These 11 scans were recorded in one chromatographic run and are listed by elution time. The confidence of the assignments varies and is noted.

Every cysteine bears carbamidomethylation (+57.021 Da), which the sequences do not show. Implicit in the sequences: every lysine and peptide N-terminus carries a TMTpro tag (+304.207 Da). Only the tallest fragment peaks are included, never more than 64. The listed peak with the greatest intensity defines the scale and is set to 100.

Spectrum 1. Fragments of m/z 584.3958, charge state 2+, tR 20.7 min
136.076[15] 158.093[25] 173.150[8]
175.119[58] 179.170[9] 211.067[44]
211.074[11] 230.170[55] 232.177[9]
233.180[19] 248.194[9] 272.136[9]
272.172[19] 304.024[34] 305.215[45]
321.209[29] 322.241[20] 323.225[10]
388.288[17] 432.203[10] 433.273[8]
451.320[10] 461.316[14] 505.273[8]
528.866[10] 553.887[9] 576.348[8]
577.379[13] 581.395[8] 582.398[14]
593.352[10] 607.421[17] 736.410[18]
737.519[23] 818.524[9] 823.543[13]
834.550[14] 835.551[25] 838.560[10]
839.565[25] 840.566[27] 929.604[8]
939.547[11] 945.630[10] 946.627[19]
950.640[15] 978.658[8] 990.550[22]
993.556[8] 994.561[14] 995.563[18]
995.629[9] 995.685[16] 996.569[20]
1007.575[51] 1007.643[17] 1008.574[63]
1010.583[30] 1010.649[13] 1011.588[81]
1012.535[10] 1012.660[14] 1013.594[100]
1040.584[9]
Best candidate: no reliable match

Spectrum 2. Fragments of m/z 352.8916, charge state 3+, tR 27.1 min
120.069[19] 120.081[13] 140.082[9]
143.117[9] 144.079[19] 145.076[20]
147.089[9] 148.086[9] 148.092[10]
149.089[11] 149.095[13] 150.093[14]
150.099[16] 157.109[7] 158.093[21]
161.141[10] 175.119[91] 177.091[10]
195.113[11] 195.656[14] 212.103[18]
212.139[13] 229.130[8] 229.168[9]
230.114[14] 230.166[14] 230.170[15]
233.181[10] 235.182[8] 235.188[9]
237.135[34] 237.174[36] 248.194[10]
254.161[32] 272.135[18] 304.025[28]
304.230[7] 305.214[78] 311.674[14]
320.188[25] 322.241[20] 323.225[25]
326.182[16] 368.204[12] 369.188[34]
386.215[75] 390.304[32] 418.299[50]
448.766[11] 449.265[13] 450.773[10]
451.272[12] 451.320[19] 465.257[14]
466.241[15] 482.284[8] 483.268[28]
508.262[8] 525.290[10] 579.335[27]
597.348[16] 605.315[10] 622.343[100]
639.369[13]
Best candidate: LRPGPGR 0.55
Peaks accounted for:
157.109: y1-H2O
158.093: y1-NH3
175.119: y1
212.103: internal-GPG
305.214: tag ion
311.674: y6-NH3²⁺
320.188: y6²⁺
368.204: y4-H2O
369.188: y4-NH3
386.215: y4
390.304: a1
418.299: b1
466.241: y5-NH3
483.268: y5
622.343: y6-NH3
639.369: y6

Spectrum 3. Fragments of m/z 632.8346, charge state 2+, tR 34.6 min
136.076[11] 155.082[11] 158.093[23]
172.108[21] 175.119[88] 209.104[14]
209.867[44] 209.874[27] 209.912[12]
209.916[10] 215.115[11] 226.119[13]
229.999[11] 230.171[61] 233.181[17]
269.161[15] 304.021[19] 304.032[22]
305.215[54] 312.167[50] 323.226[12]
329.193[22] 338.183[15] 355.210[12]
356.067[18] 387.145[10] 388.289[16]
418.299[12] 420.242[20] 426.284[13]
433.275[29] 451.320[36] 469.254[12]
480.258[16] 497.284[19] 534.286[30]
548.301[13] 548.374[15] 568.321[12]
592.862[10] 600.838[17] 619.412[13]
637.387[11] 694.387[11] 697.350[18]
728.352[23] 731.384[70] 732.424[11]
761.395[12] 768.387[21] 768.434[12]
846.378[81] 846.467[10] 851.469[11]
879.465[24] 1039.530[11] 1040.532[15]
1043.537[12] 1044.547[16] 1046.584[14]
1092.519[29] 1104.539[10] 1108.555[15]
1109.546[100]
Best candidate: GGDYAPAPGR 0.85
Calculated monoisotopic mass: 1263.6532 Da; Residues whose order the peaks leave open: G1-D3, P6-A7, P8-G9
Peaks accounted for:
136.076: imm(Y)
158.093: y1-NH3
175.119: y1
215.115: y2-NH3
226.119: internal-APG
305.215: tag ion
312.167: y3-NH3
329.193: y3
480.258: y5-NH3
497.284: y5
534.286: b3
568.321: y6
697.350: b4
731.384: y7
768.387: b5

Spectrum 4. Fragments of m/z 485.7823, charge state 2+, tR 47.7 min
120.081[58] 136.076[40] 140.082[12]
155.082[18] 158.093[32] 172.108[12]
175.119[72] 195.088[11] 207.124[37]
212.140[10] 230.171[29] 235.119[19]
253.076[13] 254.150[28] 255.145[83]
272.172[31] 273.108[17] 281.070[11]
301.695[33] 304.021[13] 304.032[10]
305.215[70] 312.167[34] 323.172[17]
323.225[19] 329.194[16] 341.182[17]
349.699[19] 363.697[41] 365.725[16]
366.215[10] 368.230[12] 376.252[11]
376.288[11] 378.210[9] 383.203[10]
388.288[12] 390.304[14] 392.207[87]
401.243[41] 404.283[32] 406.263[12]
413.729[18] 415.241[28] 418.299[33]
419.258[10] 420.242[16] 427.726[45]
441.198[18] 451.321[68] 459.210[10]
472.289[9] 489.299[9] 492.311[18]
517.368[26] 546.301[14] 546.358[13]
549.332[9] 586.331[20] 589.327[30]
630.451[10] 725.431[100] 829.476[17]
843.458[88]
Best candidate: not identified

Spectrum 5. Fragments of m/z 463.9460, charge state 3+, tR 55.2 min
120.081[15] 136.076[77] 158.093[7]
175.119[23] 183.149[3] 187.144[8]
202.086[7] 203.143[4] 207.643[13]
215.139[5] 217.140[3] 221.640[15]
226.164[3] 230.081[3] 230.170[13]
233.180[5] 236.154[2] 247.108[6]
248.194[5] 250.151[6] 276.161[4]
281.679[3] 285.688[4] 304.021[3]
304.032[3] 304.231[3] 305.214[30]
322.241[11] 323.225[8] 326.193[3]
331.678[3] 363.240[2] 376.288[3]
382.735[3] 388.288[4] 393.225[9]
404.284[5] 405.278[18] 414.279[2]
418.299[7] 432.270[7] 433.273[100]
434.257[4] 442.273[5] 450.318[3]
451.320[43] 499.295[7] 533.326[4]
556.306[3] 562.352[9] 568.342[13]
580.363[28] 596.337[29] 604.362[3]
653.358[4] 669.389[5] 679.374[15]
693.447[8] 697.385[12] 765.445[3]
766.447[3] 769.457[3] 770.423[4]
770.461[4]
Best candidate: not identified

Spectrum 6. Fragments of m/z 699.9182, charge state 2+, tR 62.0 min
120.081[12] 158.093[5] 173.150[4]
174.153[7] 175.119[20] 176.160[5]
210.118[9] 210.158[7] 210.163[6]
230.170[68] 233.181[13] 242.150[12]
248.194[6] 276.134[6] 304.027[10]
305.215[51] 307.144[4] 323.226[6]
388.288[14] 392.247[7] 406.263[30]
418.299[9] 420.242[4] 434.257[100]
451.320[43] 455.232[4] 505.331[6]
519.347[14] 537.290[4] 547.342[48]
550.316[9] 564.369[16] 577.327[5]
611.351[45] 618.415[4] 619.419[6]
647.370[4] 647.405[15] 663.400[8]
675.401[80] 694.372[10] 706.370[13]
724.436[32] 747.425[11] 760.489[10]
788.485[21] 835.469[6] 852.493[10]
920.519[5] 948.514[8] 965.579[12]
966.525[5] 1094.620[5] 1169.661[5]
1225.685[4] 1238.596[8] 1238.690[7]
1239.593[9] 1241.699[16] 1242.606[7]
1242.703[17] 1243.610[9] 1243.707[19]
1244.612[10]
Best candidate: none found

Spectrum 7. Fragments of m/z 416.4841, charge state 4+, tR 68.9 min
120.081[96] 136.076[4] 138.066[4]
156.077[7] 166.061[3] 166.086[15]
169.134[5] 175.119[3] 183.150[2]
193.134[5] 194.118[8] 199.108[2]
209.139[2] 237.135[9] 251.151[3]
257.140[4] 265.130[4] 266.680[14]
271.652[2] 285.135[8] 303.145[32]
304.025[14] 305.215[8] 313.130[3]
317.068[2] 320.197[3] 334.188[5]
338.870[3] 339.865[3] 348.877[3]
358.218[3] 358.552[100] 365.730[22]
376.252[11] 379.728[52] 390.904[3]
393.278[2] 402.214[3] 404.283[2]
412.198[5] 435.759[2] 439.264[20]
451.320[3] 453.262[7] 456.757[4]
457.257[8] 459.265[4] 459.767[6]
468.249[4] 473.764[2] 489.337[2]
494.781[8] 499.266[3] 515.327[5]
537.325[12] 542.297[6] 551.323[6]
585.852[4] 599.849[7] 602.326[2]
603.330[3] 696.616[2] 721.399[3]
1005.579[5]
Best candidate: none found

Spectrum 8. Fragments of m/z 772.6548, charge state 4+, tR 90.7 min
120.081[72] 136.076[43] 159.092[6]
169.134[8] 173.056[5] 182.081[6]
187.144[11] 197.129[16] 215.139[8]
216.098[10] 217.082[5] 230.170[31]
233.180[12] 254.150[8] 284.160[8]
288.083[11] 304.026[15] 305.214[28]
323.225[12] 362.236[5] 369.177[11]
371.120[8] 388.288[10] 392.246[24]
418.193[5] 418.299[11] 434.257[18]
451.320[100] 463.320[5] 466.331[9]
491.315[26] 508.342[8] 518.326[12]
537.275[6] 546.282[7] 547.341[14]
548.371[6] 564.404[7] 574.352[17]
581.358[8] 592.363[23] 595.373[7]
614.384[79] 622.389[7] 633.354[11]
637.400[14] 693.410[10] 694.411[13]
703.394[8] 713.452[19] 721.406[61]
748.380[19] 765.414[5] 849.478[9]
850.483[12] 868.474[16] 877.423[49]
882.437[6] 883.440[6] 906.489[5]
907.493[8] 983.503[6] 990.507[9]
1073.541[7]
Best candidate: none found

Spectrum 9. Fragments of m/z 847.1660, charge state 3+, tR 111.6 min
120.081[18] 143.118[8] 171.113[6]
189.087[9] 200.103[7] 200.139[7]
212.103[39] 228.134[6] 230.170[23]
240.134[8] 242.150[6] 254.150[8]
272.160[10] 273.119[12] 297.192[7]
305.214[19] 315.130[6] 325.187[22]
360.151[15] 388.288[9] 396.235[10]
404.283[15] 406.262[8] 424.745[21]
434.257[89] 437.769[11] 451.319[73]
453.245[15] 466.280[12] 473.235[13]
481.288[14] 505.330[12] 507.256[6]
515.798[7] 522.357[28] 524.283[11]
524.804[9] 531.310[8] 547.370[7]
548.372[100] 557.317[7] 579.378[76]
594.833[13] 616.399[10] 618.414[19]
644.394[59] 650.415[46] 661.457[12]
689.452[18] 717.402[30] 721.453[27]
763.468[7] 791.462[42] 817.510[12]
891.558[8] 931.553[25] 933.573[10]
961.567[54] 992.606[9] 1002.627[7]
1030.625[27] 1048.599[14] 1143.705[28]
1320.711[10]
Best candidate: unassigned
Seems to contain ions of: VTIAQGGVLPNIQAVLLPK (3+), giving y1 451.319, b2 505.330, y2 548.372, b3 618.414, y3 661.457, b4 689.452, b5 817.510, b7 931.553, b8 1030.625, b9 1143.705

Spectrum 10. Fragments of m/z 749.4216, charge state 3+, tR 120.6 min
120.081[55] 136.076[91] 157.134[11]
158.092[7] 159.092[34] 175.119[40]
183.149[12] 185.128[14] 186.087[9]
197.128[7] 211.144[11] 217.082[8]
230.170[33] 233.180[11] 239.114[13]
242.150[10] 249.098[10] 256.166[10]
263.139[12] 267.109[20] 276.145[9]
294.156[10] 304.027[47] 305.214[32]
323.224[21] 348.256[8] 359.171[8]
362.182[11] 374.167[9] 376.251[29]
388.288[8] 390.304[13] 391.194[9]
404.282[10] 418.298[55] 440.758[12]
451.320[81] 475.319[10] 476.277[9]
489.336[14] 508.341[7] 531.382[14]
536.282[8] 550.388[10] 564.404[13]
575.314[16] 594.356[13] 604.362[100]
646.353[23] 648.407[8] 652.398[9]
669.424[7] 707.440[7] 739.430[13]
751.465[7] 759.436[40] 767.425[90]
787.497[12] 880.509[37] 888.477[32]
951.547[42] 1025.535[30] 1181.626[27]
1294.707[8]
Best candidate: none found

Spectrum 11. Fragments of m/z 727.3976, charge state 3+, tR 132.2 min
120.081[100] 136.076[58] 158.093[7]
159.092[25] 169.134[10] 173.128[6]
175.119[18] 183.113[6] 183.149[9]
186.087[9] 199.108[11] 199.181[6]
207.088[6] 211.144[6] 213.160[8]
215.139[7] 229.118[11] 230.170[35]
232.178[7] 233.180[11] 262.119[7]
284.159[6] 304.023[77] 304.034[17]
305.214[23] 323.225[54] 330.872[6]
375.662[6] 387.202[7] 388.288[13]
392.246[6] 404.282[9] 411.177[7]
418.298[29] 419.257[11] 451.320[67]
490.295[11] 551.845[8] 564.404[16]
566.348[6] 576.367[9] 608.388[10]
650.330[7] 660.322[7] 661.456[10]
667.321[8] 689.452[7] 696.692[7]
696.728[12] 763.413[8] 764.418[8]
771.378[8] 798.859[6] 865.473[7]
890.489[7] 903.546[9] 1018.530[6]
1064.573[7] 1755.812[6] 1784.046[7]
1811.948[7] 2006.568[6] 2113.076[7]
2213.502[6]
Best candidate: no confident match

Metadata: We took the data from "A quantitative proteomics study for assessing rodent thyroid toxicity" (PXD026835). Species sampled: Rattus norvegicus. Tissue lysed in RIPA buffer with inhibitors; SP3 digestion with trypsin; TMTpro 16-plex labelling; two fractions; nano-LC (UltiMate 3000, NanoMate ESI) on Q Exactive HF, top-15 data-dependent acquisition. Experimental condition: strain: Wistar (RjHan:WI), male; material: liver; fraction: 1. Digested with trypsin. The spectra come from Q Exactive HF, and fragmentation was by HCD.